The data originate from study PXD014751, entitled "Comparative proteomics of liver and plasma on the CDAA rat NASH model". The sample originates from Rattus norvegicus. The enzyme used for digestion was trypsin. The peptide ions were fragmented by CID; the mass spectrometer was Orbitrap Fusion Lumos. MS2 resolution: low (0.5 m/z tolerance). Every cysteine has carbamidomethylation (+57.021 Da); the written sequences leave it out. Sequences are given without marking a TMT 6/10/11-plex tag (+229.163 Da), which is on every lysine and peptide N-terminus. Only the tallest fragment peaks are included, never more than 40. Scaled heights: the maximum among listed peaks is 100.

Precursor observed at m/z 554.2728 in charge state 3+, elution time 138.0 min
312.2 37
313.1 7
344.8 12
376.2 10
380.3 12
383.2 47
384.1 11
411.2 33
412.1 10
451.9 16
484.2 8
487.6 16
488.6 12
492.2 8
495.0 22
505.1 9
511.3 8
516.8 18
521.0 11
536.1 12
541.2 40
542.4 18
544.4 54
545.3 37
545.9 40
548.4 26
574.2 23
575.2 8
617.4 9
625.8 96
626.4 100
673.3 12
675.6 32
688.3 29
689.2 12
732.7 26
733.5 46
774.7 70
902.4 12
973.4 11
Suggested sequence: no confident match